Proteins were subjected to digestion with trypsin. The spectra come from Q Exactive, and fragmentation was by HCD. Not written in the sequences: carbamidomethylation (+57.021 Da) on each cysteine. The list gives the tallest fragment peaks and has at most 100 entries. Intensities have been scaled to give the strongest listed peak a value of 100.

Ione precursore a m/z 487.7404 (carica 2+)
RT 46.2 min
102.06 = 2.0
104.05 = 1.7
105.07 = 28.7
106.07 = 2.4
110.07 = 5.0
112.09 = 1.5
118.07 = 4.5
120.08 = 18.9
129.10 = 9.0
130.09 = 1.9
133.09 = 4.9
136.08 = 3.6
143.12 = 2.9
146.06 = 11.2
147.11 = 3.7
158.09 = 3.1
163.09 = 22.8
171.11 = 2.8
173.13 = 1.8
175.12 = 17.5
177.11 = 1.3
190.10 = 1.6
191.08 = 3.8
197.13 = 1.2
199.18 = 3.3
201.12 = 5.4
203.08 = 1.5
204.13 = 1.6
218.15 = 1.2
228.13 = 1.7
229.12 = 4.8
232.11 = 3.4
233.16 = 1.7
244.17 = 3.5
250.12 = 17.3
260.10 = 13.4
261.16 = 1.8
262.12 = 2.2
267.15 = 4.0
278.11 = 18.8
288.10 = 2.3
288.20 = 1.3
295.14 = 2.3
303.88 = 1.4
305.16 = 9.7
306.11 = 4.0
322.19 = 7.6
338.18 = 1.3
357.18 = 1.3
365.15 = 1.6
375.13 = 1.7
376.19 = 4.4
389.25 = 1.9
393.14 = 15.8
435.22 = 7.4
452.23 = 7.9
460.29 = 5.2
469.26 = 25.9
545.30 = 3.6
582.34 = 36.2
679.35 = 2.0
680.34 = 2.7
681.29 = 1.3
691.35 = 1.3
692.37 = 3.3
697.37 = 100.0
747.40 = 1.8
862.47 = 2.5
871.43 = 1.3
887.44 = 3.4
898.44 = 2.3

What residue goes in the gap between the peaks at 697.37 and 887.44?
The residue matching the gap of 190.07 is tryptophan (W) with oxidation to kynurenine, residue mass 190.07.

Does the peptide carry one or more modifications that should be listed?
Modified: yes (oxidation to kynurenine on W2).

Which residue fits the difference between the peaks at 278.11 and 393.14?
The distance between the peaks is 115.03, which fits the residue mass of aspartate (D), 115.03.

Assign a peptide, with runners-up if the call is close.
SW[+3.9949]DIFFR
Match probability: 90%
Also possible: none found

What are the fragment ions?
* 112.09 = R-NH3 immonium
* 120.08 = F immonium
* 158.09 = y1-NH3
* 175.12 = y1
* 201.12 = internal DI-CO
* 229.12 = internal DI
* 233.16 = internal IF-CO
* 250.12 = a2
* 260.10 = b2-H2O
* 261.16 = internal IF
* 267.15 = internal FF-CO
* 278.11 = b2
* 295.14 = internal FF
* 305.16 = y2-NH3
* 306.11 = internal W[+3.9949]D
* 322.19 = y2
* 365.15 = a3
* 375.13 = b3-H2O
* 376.19 = internal DIF
* 393.14 = b3
* 435.22 = y6-H2O++
* 452.23 = y3-NH3
* 469.26 = y3
* 582.34 = y4
* 679.35 = y5-H2O
* 680.34 = y5-NH3
* 697.37 = y5
* 887.44 = y6

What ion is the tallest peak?
The peak at m/z 697.37 belongs to y5, i.e. the last 5 residues (DIFFR), charge 1+.

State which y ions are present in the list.
y1, y2, y3, y4, y5 and y6.

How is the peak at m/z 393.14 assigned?
m/z 393.14 = b3; the first 3 residues (SWD), charge 1+.